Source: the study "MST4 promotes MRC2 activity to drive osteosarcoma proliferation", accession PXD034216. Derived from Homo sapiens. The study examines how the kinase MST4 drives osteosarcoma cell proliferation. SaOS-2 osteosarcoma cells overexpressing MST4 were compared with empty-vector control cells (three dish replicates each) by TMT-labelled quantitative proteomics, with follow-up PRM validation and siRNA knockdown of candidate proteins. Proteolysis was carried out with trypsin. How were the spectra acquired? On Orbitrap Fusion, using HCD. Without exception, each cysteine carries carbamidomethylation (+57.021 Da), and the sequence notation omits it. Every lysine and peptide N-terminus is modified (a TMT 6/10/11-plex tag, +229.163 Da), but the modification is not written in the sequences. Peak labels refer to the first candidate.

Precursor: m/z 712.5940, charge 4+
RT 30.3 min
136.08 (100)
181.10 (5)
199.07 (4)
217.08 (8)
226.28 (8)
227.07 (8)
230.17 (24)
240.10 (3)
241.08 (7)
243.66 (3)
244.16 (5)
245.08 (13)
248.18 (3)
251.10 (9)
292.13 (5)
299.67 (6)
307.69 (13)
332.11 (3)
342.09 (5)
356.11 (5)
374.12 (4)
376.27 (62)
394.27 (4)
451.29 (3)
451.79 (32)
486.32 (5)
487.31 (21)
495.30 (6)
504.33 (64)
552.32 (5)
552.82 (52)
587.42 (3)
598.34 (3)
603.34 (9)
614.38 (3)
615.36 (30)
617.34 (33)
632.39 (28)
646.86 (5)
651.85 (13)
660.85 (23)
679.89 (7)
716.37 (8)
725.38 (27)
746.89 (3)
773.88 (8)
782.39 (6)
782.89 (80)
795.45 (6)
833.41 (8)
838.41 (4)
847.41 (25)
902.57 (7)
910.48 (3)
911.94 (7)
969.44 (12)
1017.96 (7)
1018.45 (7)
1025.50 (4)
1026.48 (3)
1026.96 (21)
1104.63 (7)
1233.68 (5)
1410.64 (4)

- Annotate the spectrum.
  - 376.27: y1 +K
- 504.33: y2 +Q
- 632.39: y3 +Q
- 795.45: y4 +Y
- 910.48: y5 +D
- 1025.50: y6 +D
- 587.42: b1 +K
- 394.27: b3²⁺ +SL
- 902.57: b4 +D
- 451.79: b4²⁺
- 495.30: b5²⁺ +S
- 1104.63: b6 +D
- 552.82: b6²⁺
- 1233.68: b7 +E
- 617.34: b7²⁺
- 660.85: b8²⁺ +S
- 725.38: b9²⁺ +E
- 782.89: b10²⁺ +D
- 847.41: b11²⁺ +E
- 911.94: b12²⁺ +E
- 969.44: b13²⁺ +D
- 1026.96: b14²⁺ +D
- 486.32: y2-H2O
- 487.31: y2-NH3
- 244.16: y2-NH3²⁺
- 614.38: y3-H2O
- 615.36: y3-NH3
- 651.85: b8-H2O²⁺
- 716.37: b9-H2O²⁺
- 773.88: b10-H2O²⁺
- 1018.45: b14-NH3²⁺
- 199.07: int(ES-H2O)
- 217.08: int(ES)
- 227.07: int(DE-H2O)
- 245.08: int(DE)
- 292.13: int(YQ)
- 332.11: int(SDE)
- 356.11: int(EDE-H2O)
- 374.12: int(EDE)
- 136.08: imm(Y)
- 230.17: cleaved tag

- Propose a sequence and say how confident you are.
  KSLDSDESEDEEDDYQQK 0.99